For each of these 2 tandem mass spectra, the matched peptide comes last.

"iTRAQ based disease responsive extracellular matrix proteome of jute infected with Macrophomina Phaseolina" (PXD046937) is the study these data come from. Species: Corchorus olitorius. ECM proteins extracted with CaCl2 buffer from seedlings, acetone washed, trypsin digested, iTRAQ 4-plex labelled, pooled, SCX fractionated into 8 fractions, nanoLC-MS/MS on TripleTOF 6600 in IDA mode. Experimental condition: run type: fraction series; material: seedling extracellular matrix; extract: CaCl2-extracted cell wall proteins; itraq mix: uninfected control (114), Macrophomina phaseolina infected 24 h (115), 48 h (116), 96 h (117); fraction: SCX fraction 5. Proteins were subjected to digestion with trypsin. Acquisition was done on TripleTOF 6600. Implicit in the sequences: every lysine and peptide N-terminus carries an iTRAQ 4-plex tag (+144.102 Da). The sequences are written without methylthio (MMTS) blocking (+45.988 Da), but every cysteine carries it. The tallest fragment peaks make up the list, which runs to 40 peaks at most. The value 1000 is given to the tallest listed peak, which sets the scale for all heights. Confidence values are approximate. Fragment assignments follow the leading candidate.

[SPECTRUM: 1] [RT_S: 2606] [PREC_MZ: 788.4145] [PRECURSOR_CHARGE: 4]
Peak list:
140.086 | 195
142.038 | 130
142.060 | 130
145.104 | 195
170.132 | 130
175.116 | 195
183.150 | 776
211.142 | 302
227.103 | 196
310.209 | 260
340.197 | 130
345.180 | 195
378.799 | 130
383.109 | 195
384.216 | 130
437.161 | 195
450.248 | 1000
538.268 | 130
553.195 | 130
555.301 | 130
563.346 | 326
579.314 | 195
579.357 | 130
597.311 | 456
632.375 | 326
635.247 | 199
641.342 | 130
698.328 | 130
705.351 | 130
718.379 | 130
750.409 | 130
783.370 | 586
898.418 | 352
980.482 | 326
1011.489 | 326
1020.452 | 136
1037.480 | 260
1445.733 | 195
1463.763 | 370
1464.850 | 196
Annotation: 175.116 -> y1, 183.150 -> internal-PI-CO, 211.142 -> internal-PI, 227.103 -> internal-EP, 310.209 -> internal-LVP, 450.248 -> b3, 563.346 -> b4, 579.314 -> y5-H2O, 597.311 -> y5, 632.375 -> b5-H2O, 783.370 -> y7, 898.418 -> y8, 980.482 -> b8, 1011.489 -> y9, 1020.452 -> b9-NH3, 1037.480 -> b9, 1445.733 -> y13-H2O, 1463.763 -> y13
Peptide: YAAISQDSGLVPIVEPEILLDGEHGIDR
ID confidence: probable
Elemental formula: C137[13C]3H224N35[15N]O46
Calculated monoisotopic mass: 3149.6366 Da
Error: -2.5 ppm
Share of listed intensity explained: 66%
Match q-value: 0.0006
Protein: Fructose-bisphosphate aldolase (COLO4_26041, A0A1R3HYV1)

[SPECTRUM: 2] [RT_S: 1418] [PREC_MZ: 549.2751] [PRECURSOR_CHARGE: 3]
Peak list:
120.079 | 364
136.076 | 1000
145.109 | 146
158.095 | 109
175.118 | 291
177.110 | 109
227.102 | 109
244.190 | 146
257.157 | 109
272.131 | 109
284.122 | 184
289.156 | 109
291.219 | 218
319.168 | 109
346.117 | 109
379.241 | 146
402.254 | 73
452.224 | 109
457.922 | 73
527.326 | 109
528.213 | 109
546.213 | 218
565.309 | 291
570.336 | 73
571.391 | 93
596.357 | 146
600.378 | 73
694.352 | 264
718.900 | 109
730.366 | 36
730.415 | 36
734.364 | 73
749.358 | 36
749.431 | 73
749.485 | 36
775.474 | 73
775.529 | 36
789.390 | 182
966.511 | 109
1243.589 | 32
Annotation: 120.079 -> imm(F), 136.076 -> imm(Y), 145.109 -> whole tag, 158.095 -> y1-NH3, 175.118 -> y1, 227.102 -> internal-PE, 272.131 -> y2-NH3, 284.122 -> internal-PEG, 289.156 -> y2, 452.224 -> y3, 546.213 -> internal-PEGFD, 565.309 -> y4, 694.352 -> y5, 789.390 -> b6
Peptide: VPEGFDYELYNR
ID confidence: probable
Elemental formula: C73[13C]3H108N17[15N]O23
Calculated monoisotopic mass: 1644.7906 Da
Error: +7.8 ppm
Share of listed intensity explained: 60%
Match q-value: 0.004